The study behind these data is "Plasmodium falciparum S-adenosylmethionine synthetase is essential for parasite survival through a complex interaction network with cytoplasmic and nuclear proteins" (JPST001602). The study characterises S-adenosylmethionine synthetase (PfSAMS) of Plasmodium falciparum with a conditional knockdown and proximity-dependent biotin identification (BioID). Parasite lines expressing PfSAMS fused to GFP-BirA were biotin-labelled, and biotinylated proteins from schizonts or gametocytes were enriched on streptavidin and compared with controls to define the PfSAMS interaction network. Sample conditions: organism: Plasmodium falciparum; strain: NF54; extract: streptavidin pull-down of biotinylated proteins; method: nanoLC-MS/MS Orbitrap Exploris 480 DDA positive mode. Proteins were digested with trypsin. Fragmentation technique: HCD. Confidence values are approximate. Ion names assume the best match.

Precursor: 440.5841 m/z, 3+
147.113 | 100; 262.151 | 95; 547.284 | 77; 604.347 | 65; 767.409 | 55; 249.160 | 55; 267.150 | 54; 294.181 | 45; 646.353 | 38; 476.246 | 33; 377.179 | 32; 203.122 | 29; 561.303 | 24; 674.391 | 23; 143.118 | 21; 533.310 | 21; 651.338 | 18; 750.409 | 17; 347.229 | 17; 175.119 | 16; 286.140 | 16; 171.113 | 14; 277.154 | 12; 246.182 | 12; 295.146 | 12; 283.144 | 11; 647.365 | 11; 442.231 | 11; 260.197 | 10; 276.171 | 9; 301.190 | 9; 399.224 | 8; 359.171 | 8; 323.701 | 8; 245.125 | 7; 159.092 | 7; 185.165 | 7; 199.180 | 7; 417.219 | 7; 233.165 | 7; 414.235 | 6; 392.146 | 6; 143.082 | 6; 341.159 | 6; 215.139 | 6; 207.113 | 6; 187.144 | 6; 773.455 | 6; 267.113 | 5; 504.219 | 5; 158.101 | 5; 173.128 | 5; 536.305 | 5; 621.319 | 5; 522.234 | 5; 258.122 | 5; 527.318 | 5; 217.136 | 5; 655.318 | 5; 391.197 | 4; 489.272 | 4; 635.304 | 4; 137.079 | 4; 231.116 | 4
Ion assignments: 175.12 is y1 | 262.15 is y2 | 377.18 is y3 | 476.25 is y4 | 547.28 is y5 | 646.35 is y6 | 276.17 is b2 | 391.20 is b3 | 561.30 is b5 | 674.39 is b6 | 773.46 is b7 | 245.13 is y2-NH3 | 359.17 is y3-H2O | 414.24 is b8-NH3²⁺ | 286.14 is int(DGI) | 399.22 is int(DGII)
Call: FKDGIIVAVDSR (confidence 99%)
PTMs: none
Formula: C59H98N16O18
Calculated mass: 1318.7245 Da
Precursor mass error: +4.5 ppm
Backbone bonds with an ion: 9 of 11
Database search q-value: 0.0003
Observed mass: 1318.730 Da
Likely also present: IYAWTVK (2+, m/z 440.75): 147.11 is y1 | 246.18 is y2 | 277.15 is b2 | 347.23 is y3 | 533.31 is y4 | 604.35 is y5 | 767.41 is y6